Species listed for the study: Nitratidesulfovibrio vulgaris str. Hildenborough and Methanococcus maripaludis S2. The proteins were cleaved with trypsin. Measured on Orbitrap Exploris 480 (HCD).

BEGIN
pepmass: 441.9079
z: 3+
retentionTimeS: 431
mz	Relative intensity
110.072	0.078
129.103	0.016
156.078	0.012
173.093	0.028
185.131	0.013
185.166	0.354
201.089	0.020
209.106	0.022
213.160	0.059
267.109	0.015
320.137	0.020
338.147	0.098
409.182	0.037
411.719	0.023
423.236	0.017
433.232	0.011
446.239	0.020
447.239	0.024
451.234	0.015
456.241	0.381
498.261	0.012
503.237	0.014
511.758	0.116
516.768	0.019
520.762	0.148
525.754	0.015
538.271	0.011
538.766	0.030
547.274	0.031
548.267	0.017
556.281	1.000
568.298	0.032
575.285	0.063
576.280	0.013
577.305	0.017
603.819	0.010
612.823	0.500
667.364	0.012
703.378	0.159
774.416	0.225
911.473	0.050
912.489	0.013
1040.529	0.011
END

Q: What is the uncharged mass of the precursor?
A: 1322.702 Da, found by subtracting 1.00728 from the m/z and multiplying the difference by 3.

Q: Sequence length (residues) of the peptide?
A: 12 residues long.

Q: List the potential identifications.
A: VIAEHAKERAEA
Posterior probability: 99%
Other contenders: n/a

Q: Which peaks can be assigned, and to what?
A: 110.072 (imm(H)) | 185.131 (internal-IA) | 185.166 (a(2)+) | 201.089 (y(2)-H2O+) | 209.106 (internal-HA) | 213.160 (b(2)+) | 267.109 (internal-EH) | 320.137 (internal-AEH-H2O) | 338.147 (internal-AEH) | 409.182 (internal-AEHA) | 446.239 (y(4)+) | 447.239 (y(8)-H2O++) | 451.234 (internal-IAEH) | 456.241 (y(8)++) | 511.758 (y(9)-H2O++) | 520.762 (y(9)++) | 547.274 (y(10)-H2O++) | 556.281 (y(10)++) | 575.285 (y(5)+) | 603.819 (y(11)-H2O++) | 612.823 (y(11)++) | 703.378 (y(6)+) | 774.416 (y(7)+) | 911.473 (y(8)+)

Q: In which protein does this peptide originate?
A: Elongation factor G (DVU_0881, Q72DP8, Nitratidesulfovibrio vulgaris), residues 677 to 688.

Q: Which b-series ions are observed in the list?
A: b2.

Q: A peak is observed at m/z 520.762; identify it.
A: You are looking at y(9)++ at m/z 520.762, which corresponds to the last 9 residues (EHAKERAEA), charge 2+.